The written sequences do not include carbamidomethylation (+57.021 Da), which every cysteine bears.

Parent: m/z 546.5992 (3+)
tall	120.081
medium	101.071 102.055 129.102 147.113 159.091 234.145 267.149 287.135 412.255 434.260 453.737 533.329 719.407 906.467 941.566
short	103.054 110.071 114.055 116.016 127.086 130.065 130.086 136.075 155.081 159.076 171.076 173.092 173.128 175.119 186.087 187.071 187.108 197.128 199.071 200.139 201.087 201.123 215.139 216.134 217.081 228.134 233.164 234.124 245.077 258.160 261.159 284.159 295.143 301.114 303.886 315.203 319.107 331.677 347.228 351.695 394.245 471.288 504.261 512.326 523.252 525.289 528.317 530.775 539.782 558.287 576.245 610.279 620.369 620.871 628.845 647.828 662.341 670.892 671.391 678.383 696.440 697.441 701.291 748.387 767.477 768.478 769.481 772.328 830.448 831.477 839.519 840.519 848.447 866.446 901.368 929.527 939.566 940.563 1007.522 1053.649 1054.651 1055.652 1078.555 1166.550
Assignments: y1 +K (147.113), y2 +S (234.145), y3 +L (347.228), y4 +S (434.260), y5 +V (533.329), y6 +W (719.407), y7 +E (848.447), y10 +SCA (1166.550), y11++ +K (647.828), b2 +ED (245.077), y1-H2O (129.102), y1-NH3 (130.086), y2-H2O (216.134), y5-H2O++ (258.160), y6-NH3++ (351.695), b6-H2O (701.291), b7-H2O (772.328), b8-H2O (901.368), a1 (102.055), a2 (217.081), int VKS (315.203), int SCA (319.107), W immonium (159.091)
Call: EDVKSCAEWVSLSK, probability 99%
Monoisotopic mass: 1636.7767 Da
Error: -0.5 ppm
Precursor neutral mass: 1636.776 Da
Residues whose order the peaks leave open: E1-D2, S5-A7

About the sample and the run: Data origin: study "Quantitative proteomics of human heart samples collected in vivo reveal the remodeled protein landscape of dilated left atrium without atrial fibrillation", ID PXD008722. The sample analysed here came from Homo sapiens. Experimental condition: material: right atrium biopsy; clinical group: mitral valve regurgitation; fraction: 6. The sample was digested using trypsin. Data were collected with HCD fragmentation on Q Exactive.